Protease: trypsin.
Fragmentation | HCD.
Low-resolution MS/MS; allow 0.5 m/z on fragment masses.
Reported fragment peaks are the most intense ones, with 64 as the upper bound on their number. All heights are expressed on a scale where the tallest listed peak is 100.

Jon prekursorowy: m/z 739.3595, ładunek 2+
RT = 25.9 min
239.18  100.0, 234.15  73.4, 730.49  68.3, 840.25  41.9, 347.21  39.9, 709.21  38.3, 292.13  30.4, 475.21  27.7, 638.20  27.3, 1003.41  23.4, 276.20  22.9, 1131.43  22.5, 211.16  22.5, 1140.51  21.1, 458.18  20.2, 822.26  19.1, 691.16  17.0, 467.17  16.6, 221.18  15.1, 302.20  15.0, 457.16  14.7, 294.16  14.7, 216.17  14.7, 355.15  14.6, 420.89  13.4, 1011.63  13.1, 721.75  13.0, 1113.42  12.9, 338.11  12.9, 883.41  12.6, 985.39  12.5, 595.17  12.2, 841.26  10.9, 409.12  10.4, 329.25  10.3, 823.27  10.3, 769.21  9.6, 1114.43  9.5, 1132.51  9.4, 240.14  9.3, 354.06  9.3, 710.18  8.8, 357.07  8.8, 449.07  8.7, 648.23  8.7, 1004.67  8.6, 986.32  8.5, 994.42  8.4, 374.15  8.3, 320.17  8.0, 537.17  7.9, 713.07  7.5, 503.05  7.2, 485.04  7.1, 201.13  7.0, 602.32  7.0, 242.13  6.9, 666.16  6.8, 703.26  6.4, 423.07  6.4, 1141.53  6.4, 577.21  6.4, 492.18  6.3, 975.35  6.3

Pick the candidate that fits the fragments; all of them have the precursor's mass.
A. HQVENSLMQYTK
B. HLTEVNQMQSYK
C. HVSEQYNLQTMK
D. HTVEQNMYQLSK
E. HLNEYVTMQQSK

D. Totals of matched b and y ions: 2 for A, 3 for B, 2 for C, 19 for D and 3 for E.

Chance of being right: 99%
Fragment ions:
234.15,y2
347.21,y3
475.21,y4
638.20,y5
769.21,y6
883.41,y7
1140.51,y9
239.18,b2
338.11,b3
467.17,b4
595.17,b5
709.21,b6
355.15,b6++
840.25,b7
1003.41,b8
1131.43,b9
666.16,b11++
458.18,y4-NH3
994.42,y8-NH3
320.17,b3-H2O
449.07,b4-H2O
577.21,b5-H2O
691.16,b6-H2O
822.26,b7-H2O
985.39,b8-H2O
1113.42,b9-H2O
211.16,a2
975.35,a8
730.49,parent-H2O++
710.18,b6 isotope
841.26,b7 isotope
1132.51,b9 isotope
1141.53,y9 isotope